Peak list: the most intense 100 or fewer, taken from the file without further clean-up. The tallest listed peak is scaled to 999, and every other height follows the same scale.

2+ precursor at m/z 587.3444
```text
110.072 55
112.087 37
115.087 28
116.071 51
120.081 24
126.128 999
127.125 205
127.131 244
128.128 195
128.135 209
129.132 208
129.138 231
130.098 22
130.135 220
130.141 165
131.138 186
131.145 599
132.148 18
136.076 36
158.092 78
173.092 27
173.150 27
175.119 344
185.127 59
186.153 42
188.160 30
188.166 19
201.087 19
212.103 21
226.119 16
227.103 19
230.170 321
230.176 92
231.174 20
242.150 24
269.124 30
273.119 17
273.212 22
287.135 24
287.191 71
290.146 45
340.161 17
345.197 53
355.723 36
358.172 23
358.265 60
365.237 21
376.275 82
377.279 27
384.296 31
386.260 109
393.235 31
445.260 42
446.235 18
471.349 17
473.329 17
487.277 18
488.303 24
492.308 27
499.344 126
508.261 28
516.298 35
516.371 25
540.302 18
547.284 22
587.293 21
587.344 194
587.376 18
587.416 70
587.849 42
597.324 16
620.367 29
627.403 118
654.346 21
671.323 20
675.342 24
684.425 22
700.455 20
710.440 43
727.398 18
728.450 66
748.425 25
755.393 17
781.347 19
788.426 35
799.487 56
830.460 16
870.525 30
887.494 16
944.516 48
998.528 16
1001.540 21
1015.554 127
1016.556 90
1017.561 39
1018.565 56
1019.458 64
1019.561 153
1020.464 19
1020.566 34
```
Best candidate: [+229.1629]-GVLQTAAER - 99%
PTMs: a TMT 6/10/11-plex tag on the N-terminus
Formula: C47[13C]4H89N14[15N]O16
Error: +2.2 ppm
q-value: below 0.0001
Protein match: Gem-associated protein 5 (GEMIN5, Q8TEQ6)
Taxon: Homo sapiens
Observed mass: 1172.674 Da
Fragment assignments: y1 175.119, y4 446.235, y5 547.284, y6 675.342, y7 788.426, y8 887.494, b1 287.191, b2 386.260, b3 499.344, b4 627.403, b5 728.450, b6 799.487, b7 870.525, y1-NH3 158.092, y2-NH3 287.135, y3-NH3 358.172, b5-H2O 710.440, a2 358.265, a3 471.349, a5 700.455, p++ 587.344, imm R-NH3 112.087, intact tag 230.170, tag reporter 126.128, tag reporter 127.125, tag reporter 127.131, tag reporter 128.128, tag reporter 128.135, tag reporter 129.132, tag reporter 129.138, tag reporter 130.135, tag reporter 130.141, tag reporter 131.138, tag reporter 131.145, tag reporter isotope 132.148, intact tag isotope 231.174, p++ isotope 587.849

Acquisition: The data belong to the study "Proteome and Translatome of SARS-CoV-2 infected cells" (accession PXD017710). Organism: Homo sapiens. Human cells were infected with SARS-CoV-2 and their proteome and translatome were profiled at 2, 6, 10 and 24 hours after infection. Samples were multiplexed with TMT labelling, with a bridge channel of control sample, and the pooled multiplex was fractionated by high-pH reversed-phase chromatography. Sample details: run type: fraction series; material: cells; fraction: 3. Cleaved with trypsin. Acquisition details: instrument Q Exactive HF, fragmentation HCD.